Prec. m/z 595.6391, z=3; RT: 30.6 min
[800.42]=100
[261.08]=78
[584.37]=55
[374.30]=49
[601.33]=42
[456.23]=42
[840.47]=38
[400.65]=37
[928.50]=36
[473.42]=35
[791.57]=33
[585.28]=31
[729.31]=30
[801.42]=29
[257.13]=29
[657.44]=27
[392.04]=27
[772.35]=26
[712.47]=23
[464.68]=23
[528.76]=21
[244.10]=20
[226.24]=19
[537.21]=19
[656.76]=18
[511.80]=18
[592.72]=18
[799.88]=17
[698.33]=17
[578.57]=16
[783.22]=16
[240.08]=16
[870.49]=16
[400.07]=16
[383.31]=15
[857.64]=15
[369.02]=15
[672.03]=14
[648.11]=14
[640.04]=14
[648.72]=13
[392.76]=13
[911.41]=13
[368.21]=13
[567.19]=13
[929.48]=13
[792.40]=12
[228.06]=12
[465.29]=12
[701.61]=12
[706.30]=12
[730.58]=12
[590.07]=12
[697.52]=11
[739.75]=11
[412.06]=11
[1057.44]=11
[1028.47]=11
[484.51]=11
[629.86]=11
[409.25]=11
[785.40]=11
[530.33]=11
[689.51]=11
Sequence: WGRPSSEQQQQVINK (confidence 99%)
Calculated mass: 1783.8965 Da
Error: -0.6 ppm
Explained intensity: 40%
Backbone bonds with an ion: 9 of 14
Neutral mass: 1783.895 Da
Cleavage: one end was not made by the enzyme
Stretches of unproven order: R3-S5, S6-E7, N14-K15
Fragment matches: 226.24 [b2-H2O], 244.10 [b2], 261.08 [y2], 374.30 [y3], 383.31 [b3-NH3], 400.65 [b7^2+], 464.68 [b8^2+], 473.42 [y4], 528.76 [b9^2+], 584.37 [b5], 601.33 [y5 or y10^2+], 656.76 [b11^2+], 706.30 [b12^2+], 712.47 [y6-NH3], 729.31 [y6], 799.88 [y14^2+], 857.64 [y7], 928.50 [b8], 929.48 [b8 iso1]

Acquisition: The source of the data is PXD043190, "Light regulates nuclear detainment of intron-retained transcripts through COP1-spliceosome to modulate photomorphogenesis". The sample was obtained from Arabidopsis thaliana. Protease used: trypsin. Tandem mass spectra were obtained on Orbitrap Fusion by means of HCD fragmentation. Fragment m/z values are accurate only to about 0.5.